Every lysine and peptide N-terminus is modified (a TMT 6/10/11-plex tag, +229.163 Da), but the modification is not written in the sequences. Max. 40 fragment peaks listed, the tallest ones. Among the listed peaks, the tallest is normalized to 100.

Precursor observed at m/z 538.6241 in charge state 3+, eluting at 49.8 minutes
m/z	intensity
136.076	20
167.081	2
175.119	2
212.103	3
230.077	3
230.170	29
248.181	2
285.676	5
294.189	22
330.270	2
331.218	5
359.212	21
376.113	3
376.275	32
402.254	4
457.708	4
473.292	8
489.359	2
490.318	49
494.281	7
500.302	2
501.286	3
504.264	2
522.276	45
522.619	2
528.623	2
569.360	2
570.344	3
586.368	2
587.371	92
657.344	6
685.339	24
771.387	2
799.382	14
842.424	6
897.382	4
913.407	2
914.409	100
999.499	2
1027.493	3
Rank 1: EYYNDLPNK
Conf.: 99%
Mass error: +0.1 ppm; Matched intensity: 93%; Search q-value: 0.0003; Order not fixed by the main ion series: none
Peak identities: 136.076: imm Y, 212.103: internal PN, 230.077: internal ND, 230.170: tag ion, 285.676: y(3)-17^2+, 294.189: y(3)^2+, 331.218: a(1), 359.212: b(1), 376.275: y(1), 473.292: y(2)-17, 490.318: y(2), 494.281: a(2), 504.264: b(2)-18, 522.276: b(2), 569.360: y(3)-18, 570.344: y(3)-17, 587.371: y(3), 657.344: a(3), 685.339: b(3), 771.387: a(4), 799.382: b(4), 897.382: b(5)-17, 914.409: b(5), 999.499: a(6), 1027.493: b(6)

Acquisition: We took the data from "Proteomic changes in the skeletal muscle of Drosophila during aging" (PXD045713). This one is from Drosophila melanogaster. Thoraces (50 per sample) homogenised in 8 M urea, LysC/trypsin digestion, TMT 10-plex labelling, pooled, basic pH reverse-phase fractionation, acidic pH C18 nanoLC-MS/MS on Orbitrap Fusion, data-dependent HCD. Sample details: run type: fraction series; strain: w1118; material: thorax (skeletal muscle), male; mixed conditions: age 1 week and 8 weeks; fraction: 10. Digestion of the proteins employed trypsin. Setup: Orbitrap Fusion, HCD.